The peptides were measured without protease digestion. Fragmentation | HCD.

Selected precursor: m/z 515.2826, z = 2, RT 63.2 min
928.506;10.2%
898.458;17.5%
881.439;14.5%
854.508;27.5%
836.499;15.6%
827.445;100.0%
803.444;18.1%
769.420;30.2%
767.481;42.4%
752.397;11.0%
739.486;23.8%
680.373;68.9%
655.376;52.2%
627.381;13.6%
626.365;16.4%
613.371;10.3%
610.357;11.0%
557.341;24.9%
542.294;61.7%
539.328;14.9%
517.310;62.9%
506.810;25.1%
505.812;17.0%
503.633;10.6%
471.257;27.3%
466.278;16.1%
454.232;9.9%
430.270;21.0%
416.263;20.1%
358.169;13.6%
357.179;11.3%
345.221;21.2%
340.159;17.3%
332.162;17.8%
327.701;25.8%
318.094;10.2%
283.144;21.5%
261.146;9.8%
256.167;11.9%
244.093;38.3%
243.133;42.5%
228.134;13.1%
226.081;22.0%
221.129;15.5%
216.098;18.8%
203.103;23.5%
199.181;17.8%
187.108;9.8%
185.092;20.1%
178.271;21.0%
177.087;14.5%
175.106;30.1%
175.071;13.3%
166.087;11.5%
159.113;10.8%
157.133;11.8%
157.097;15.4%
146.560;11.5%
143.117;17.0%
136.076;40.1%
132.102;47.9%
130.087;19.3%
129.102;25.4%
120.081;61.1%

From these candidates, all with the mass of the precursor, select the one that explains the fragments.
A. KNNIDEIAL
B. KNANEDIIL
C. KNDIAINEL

Answer: C
b and y ions matched to peaks: 2 for A, 2 for B and 8 for C.

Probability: 0.99
Assigned peaks: y1 at 132.102, y2 at 261.146, b3 at 358.169, b4 at 471.257, b5 at 542.294, b6 at 655.376, b7 at 769.420, b8 at 898.458, y2-H2O at 243.133, y3-H2O at 357.179, b3-H2O at 340.159, b4-NH3 at 454.232, b7-NH3 at 752.397, b8-NH3 at 881.439, a6 at 627.381